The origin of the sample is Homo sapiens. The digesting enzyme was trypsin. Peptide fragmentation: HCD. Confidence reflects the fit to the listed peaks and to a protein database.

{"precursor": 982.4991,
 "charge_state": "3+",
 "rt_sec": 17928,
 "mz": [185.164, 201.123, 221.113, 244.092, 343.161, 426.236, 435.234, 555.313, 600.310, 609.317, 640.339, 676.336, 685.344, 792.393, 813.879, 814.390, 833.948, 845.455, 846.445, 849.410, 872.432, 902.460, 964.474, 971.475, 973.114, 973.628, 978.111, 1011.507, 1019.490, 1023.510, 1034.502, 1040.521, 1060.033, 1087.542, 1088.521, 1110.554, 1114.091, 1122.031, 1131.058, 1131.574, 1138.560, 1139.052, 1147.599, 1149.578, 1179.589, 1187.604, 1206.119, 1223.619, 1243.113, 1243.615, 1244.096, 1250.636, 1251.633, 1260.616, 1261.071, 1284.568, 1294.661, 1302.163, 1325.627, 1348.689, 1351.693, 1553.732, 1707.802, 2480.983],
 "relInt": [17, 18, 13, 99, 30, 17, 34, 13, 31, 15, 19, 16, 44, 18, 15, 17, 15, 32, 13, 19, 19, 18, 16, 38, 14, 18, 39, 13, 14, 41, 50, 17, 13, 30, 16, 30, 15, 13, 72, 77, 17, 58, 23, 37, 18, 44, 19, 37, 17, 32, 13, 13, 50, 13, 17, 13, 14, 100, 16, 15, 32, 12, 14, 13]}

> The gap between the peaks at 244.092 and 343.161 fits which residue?
A gap of 99.069 fits valine (V), residue mass 99.068.

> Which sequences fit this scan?
DQVTQLSQELDRANSLLNQTQQPYR
Probability: 99%

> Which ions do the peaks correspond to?
201.123 int(VT)
244.092 b2
343.161 b3
435.234 y3
685.344 b6
792.393 y6
902.460 y15++
1023.510 y17++
1034.502 y8
1087.542 y18++
1131.058 y19++
1147.599 y9
1187.604 y20++
1243.113 y21-NH3++
1243.615 y21-NH3++ isotope
1251.633 y21++
1302.163 y22++
1351.693 y23++

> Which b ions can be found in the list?
b2, b3 and b6.

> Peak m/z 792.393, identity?
m/z 792.393 is assigned as y6, that is, the last 6 residues (TQQPYR), charge 1+.

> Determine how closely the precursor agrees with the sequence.
That is an error of +3.9 ppm, since the calculated m/z is 982.4952.